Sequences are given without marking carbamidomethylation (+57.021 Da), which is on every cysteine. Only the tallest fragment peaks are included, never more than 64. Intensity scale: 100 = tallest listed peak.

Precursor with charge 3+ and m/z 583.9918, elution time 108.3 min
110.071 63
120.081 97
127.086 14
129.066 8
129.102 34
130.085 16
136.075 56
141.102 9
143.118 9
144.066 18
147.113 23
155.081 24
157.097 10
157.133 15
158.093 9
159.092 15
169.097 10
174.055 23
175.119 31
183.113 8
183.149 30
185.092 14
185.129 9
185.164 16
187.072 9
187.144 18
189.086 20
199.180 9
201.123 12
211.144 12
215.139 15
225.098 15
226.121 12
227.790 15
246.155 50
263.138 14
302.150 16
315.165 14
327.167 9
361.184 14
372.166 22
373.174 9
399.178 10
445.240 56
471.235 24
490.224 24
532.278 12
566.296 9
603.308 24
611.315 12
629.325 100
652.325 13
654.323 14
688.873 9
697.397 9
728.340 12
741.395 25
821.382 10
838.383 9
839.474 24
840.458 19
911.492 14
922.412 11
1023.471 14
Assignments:
y1 +K	147.113
y4 +PSN	445.240
y5 +S	532.278
y6 +P	629.325
y6++	315.165
y8 +PI	839.474
b2 +GP	155.081
b3 +F	302.150
b8	741.395
b9 +V	840.458
b10 +A	911.492
y1-H2O	129.102
y1-NH3	130.085
y6-H2O	611.315
a2	127.086
int(PASA)	327.167
imm(F)	120.081
First choice: GPFLPASAVAPIPSPSNK
P(correct): 99%
Chemical formula: C81H128N20O23
Monoisotopic mass: 1748.9461 Da
Precursor mass error: +4.3 ppm
Backbone bonds with an ion: 9 of 17
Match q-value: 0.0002
Protein: FAST kinase domain-containing protein 4 (Tbrg4, Q91YM4)
Position in protein: 469-486
Organism: Mus musculus
Neutral mass: 1748.954 Da
Order not shown by the fragments: G1-P2, L4-A8, P11-I12, P15-N17

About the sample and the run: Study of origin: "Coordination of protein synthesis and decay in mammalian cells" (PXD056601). Sample organism: Mus musculus. Protease: trypsin. Recorded with HCD fragmentation (instrument: Orbitrap Exploris 480).